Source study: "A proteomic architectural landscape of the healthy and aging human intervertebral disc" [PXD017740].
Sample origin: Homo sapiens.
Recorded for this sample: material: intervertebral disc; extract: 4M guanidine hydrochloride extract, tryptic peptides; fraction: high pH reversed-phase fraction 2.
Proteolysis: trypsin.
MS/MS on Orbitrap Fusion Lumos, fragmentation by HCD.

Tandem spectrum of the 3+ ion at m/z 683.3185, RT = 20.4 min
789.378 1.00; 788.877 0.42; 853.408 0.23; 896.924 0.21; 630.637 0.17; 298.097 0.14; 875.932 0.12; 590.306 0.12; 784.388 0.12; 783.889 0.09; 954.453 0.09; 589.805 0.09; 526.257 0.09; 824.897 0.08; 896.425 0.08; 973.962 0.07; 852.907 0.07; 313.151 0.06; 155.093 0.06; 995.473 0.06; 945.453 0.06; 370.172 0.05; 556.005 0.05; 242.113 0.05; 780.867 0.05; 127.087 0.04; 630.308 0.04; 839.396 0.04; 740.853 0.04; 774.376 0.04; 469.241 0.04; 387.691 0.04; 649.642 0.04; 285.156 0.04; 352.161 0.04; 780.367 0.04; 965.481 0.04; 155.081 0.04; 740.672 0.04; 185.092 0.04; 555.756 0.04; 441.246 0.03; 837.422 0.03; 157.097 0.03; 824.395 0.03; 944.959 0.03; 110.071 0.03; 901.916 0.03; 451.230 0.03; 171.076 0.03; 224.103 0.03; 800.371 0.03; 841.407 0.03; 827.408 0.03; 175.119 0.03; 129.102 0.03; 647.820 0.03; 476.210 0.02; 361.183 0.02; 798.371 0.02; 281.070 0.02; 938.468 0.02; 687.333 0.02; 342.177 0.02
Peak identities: 783.889 [y15++]; 827.408 [y16++ +S]; 875.932 [y17++ +P]; 298.097 [b2 +HC(+57.02)]; 129.102 [y1-H2O]; 441.246 [y8-NH3++]; 110.071 [Imm-H]; 784.388 [y15++ isotope]
Call: HC(+57.02)PSPAGDAC(+57.02)PGRPLEAQK
Estimated confidence: tentative
Neutral mass: 2046.934 Da